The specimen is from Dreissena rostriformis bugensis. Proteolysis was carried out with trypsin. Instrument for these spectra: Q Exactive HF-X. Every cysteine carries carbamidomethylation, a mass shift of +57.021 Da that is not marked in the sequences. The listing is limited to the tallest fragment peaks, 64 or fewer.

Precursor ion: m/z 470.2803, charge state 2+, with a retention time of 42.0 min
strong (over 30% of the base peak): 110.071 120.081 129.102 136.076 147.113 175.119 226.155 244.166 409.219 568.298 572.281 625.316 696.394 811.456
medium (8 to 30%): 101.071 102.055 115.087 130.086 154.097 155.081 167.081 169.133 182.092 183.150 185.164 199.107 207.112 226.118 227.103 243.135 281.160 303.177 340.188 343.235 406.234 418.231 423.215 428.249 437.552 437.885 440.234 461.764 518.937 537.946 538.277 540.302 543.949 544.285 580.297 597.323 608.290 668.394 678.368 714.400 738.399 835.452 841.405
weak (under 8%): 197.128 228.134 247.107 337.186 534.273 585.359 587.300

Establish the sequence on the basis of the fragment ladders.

The neutral mass calculated from the precursor m/z 470.2803 and charge 2+ is 938.546 Da.

y ladder from the C-terminus, baseline water + proton = 19.018:
y1 147.113: +128.095 = K
y2 244.166: +97.053 = P
y3 343.235: +99.069 = V
y5 585.359: +242.124 = a gap (could be E + L/I, or K + N, in either order)
y6 714.400: +129.041 = E
y7 811.456: +97.056 = P
Last y -> MH+ (whole peptide): 128.10 = K

The b series is read from the N-terminus and starts from a proton (1.007):
b2 226.155: +225.148 = a gap (could be K + P, in either order)
b(n) 597.323: +371.168 = a gap of unknown composition
b(n) 696.394: +99.071 = V
The gap from the last b ion to the whole peptide (MH+, less water) is 225.15, which corresponds to a gap (could be K + P, in either order)

Putting the steps together: KPE[242.124]VPK. This is not a full sequence.

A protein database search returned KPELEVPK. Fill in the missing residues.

LE weighs 242.127, for the gap of 242.124.
The peptide's calculated mass is 938.544 Da.

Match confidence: 99%
Ion assignments:
| m/z | ion |
|---|---|
| 102.055 | imm E |
| 129.102 | y(1)-H2O |
| 130.086 | y(1)-NH3 |
| 147.113 | y(1) |
| 226.155 | b(2) |
| 244.166 | y(2) |
| 337.186 | b(3)-H2O |
| 340.188 | b(6)-NH3(2+) |
| 343.235 | y(3) |
| 406.234 | y(7)(2+) |
| 461.764 | precursor-NH3(2+) |
| 568.298 | int. PELEV |
| 580.297 | b(5)-NH3 |
| 585.359 | y(5) |
| 597.323 | b(5) |
| 668.394 | a(6) |
| 696.394 | b(6) |
| 714.400 | y(6) |
| 811.456 | y(7) |